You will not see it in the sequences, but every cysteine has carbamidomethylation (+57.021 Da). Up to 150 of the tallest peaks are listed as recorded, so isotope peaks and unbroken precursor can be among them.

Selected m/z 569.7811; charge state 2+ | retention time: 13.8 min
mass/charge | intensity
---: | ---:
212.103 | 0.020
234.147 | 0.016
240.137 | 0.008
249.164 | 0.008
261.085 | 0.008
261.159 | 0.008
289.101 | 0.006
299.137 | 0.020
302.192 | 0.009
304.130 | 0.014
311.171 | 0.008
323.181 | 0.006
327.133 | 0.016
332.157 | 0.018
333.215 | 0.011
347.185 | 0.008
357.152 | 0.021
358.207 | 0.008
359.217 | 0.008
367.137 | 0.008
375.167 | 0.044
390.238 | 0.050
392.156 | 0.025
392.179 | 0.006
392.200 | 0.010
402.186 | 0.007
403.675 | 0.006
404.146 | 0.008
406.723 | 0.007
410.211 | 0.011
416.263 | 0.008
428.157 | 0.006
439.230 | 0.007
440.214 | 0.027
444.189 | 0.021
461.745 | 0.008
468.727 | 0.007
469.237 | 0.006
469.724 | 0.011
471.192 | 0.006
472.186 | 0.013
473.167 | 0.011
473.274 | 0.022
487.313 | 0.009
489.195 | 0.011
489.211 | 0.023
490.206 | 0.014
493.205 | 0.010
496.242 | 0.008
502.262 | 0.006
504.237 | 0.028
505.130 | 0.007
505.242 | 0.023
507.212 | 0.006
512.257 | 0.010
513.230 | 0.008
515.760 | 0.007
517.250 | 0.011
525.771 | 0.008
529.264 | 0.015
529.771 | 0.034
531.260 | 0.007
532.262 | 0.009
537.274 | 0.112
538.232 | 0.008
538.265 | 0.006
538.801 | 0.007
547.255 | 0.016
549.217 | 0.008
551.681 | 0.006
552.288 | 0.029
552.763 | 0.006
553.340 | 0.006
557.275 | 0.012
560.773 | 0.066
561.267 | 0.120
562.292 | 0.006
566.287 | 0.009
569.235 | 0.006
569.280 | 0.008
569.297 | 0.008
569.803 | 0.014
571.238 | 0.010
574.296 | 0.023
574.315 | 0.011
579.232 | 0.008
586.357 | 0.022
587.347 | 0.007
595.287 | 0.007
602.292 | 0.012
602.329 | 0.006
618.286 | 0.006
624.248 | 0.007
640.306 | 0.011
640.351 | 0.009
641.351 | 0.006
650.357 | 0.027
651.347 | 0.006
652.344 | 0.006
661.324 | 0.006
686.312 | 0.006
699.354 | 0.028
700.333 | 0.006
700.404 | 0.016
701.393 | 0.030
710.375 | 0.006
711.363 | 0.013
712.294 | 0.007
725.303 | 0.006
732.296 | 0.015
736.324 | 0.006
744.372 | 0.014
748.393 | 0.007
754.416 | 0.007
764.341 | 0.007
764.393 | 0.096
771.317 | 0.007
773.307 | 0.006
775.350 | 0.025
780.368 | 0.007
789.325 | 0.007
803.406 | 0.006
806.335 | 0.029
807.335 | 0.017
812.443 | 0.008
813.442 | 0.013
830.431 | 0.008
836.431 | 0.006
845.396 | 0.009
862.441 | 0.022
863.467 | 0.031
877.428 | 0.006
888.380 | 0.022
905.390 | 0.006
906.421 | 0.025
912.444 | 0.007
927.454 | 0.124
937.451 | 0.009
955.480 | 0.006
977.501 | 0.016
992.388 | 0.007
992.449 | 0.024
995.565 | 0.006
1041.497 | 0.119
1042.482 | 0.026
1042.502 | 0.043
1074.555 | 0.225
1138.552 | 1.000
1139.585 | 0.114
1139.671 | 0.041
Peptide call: PNYNLM[Oxidation]GVSK
Conf.: 99%
Chemical formula: C49H79N13O16S
Calculated monoisotopic mass: 1137.5488 Da
Bonds covered: 9 of 9
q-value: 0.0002
Protein match: Enoyl-[acyl-carrier-protein] reductase [NADH] (Amuc_1642, B2UM18)
Protein positions: 157-166
Protein's organism: Akkermansia muciniphila
Peptide ends: one end was not made by the enzyme
Peaks accounted for:
mz,ion
1138.55,precursor
927.45,y8
561.27,precursor-NH3++
1041.50,y9
537.27,y5
764.39,y7
560.77,precursor-H2O++
390.24,y4
375.17,b3
1042.50,y9 iso1
863.47,y8-CH4SO
806.34,b7
650.36,y6
392.16,NYN internal
992.45,b9
489.21,b4
574.30,a5
505.24,NYNL internal
473.27,y5-CH4SO
586.36,y6-CH4SO
888.38,b8-NH3
357.15,b3-H2O
212.10,b2
807.34,b7 iso1
700.40,y7-CH4SO
977.50,y9-CH4SO
234.15,y2
732.30,b6-NH3
304.13,M[Oxidation]GV internal
472.19,b4-NH3
602.29,b5
333.22,y3
512.26,y9-H2O++
538.23,YNLM[Oxidation] internal
789.33,b7-NH3
471.19,b4-H2O

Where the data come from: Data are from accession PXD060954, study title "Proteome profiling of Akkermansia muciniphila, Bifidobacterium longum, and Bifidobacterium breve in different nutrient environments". Species: Akkermansia muciniphila ATCC BAA-835. Conditions of this sample: strain: ATCC BAA-835; treatment: monoculture; medium: BHI base medium; material: cell pellet; time: 24 h. Enzyme used for proteolysis: trypsin. Spectrometer: timsTOF Pro.